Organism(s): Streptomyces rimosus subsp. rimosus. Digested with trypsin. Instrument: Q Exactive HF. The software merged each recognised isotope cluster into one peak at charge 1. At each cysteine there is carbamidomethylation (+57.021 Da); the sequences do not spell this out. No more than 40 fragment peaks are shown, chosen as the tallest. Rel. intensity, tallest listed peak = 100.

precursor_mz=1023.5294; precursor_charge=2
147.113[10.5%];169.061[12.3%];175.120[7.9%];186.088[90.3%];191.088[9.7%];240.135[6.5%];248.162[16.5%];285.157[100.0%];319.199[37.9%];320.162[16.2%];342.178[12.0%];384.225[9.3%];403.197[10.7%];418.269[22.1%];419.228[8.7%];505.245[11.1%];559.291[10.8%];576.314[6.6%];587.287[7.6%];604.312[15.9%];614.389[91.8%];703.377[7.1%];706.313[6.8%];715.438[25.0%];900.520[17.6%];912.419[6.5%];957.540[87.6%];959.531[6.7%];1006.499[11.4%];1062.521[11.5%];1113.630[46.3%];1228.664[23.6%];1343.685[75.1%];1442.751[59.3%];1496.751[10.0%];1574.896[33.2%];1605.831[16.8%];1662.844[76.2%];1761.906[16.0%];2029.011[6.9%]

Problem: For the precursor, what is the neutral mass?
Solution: In daltons, 2045.044, from (m/z − 1.00728) × 2.

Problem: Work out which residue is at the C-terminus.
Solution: K (lysine).

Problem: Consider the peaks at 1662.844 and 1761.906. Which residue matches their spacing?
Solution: They sit 99.062 apart, and that matches valine (V) (residue mass 99.068).

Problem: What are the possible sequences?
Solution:
1) GQVVGYVDDGVGGQTPVVATK, almost certain, 99%

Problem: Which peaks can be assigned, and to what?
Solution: {"b3": 285.157, "y6": 614.389, "b2": 186.088, "y10": 957.540, "y17": 1662.844, "y14": 1343.685, "y15": 1442.751, "y12": 1113.630, "y3": 319.199, "y7": 715.438, "y13": 1228.664, "y4": 418.269, "y9": 900.520, "y16": 1605.831, "y2": 248.162, "int. VGY": 320.162, "y18": 1761.906, "b6": 604.312, "b2-NH3": 169.061, "int. VGGQ": 342.178, "y1": 147.113, "b4": 384.225, "int. VVGY": 419.228, "b6-NH3": 587.287, "b7": 703.377, "a6": 576.314}